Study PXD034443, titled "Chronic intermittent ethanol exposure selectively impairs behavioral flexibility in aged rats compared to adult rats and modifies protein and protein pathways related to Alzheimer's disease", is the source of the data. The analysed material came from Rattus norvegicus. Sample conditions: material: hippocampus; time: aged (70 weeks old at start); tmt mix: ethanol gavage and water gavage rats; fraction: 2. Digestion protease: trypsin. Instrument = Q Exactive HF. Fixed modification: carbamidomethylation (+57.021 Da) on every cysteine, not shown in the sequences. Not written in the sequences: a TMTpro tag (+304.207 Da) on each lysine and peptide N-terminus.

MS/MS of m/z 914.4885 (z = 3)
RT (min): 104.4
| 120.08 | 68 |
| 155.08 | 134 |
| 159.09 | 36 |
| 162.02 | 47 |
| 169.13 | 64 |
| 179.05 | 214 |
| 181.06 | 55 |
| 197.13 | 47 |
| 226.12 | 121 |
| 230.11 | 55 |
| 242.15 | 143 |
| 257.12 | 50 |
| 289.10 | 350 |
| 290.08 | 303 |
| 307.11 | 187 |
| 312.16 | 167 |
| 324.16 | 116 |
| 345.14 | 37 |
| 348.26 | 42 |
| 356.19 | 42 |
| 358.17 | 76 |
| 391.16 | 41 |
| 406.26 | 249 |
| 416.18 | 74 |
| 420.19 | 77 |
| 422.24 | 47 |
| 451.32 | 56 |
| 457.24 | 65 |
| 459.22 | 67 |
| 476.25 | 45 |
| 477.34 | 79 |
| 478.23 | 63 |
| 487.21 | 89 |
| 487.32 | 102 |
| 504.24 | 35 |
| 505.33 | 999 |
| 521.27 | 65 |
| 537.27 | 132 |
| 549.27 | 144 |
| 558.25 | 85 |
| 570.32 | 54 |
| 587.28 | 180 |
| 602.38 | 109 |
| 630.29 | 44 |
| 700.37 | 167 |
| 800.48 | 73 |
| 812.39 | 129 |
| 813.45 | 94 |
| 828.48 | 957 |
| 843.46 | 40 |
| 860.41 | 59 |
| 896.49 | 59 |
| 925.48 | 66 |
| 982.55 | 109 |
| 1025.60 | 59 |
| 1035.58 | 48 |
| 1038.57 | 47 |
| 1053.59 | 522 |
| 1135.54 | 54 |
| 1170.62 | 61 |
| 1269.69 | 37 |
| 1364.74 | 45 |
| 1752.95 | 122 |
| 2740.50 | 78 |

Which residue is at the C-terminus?
Cysteine, symbol C.

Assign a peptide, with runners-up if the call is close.
TVPPEPGAPVDFQLLTQQVIQC [99%]

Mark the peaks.
imm F = 120.08 | int(PG) = 155.08 | int(VP-CO) = 169.13 | y1+ = 179.05 | int(VP) = 197.13 | int(PGA) = 226.12 | int(TQ) = 230.11 | int(QL) = 242.15 | int(QQ) = 257.12 | y2-H2O+ = 289.10 | y2-NH3+ = 290.08 | y2+ = 307.11 | int(PVD) = 312.16 | int(PPE) = 324.16 | int(QQV) = 356.19 | int(TQQ) = 358.17 | int(DFQ) = 391.16 | b1+ = 406.26 | y3+ = 420.19 | int(PGAPV) = 422.24 | int(TQQV) = 457.24 | int(PVDF) = 459.22 | a2+ = 477.34 | int(PPEPG) = 478.23 | b2-H2O+ = 487.32 | int(DFQL) = 504.24 | b2+ = 505.33 | int(PGAPVD) = 537.27 | int(PPEPGA) = 549.27 | int(PVDFQ) = 587.28 | b3+ = 602.38 | y5-NH3+ = 630.29 | int(PVDFQL) = 700.37 | a5+ = 800.48 | b5+ = 828.48 | b7+ = 982.55 | a8+ = 1025.60 | b8-H2O+ = 1035.58 | b8+ = 1053.59 | b11+ = 1364.74 | b14+ = 1752.95

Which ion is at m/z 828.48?
m/z 828.48 corresponds to b5+, i.e. the first 5 residues (TVPPE), charge 1+.

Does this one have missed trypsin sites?
No, none.

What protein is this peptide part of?
ARF GTPase-activating protein GIT1 (Git1, Q9Z272), residues 728 to 749.

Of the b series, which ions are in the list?
b1, b2, b3, b5, b7, b8, b11 and b14.